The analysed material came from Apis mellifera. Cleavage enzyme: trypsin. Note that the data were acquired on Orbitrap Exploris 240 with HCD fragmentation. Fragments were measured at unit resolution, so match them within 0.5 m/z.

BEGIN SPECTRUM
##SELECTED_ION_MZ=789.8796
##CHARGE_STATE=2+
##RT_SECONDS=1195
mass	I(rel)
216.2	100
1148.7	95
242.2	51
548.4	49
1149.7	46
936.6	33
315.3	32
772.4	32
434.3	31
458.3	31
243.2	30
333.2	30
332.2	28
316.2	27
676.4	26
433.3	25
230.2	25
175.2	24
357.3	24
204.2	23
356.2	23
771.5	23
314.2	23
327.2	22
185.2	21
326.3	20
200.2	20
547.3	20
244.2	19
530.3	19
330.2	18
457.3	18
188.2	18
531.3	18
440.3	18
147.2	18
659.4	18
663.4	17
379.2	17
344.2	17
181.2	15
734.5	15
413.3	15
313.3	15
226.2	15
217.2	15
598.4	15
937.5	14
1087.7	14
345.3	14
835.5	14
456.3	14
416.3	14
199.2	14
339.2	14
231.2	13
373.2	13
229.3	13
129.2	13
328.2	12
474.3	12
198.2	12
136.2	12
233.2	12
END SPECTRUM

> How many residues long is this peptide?
Residues: 15.

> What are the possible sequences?
SQNTPDTTAGNLGFR
Est. probability: 99%

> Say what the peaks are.
175.2 y1 | 379.2 y3 | 663.4 y6 | 734.5 y7 | 835.5 y8 | 936.6 y9 | 1148.7 y11 | 216.2 b2 | 330.2 b3 | 1087.7 b11 | 474.3 y4-H2O | 198.2 b2-H2O | 199.2 b2-NH3 | 313.3 b3-NH3 | 413.3 b4-H2O | 188.2 a2 | 937.5 y9 iso1 | 1149.7 y11 iso1

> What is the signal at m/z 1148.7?
m/z: 1148.7 | Ion: y11 | Description: the last 11 residues (PDTTAGNLGFR), charge 1+

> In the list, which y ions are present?
y1, y3, y6, y7, y8, y9 and y11.

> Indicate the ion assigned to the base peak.
Ion: b2. m/z: 216.2. Corresponds to the first 2 residues (SQ), charge 1+.

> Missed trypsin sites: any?
Missed cleavages: none.